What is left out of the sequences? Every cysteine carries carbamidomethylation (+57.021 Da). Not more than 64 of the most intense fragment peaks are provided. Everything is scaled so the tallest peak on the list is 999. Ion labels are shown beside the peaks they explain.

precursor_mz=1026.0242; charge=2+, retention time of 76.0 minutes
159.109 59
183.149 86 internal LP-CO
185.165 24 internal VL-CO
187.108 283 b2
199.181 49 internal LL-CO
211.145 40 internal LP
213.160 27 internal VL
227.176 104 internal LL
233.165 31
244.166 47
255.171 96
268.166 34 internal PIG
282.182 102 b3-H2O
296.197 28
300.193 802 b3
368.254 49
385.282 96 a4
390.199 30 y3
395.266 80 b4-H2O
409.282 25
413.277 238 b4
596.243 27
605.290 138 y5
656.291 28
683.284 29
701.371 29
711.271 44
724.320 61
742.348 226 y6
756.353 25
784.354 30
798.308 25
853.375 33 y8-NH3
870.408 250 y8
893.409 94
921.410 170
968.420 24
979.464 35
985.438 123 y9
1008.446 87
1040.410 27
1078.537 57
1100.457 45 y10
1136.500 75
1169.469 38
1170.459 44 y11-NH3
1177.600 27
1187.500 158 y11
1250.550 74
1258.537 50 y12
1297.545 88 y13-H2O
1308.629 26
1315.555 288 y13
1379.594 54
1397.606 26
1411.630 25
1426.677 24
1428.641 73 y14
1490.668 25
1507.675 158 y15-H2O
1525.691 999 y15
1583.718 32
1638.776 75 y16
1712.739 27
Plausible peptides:
#1 SVLLLPIGASDDGAHSQNEK	firm
Share of listed intensity explained: 75%; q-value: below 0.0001; Source protein: Peptidase M20 dimerisation domain-containing protein (g.19009, A0A1B6G8F7); Protein positions: 291-310; Order not fixed by the main ion series: S1-V2, G13-A14, S16-Q17, N18-K20

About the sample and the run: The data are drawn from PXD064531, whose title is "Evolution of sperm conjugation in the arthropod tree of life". Conditions of this sample: organism: Cuerna striata; material: spermatostyles (pooled from several males); extract: SDS-PAGE gel slice, in-gel tryptic digest; fraction: gel slice 2. Proteins were proteolysed with trypsin. The mass spectrometer was Orbitrap Fusion Lumos.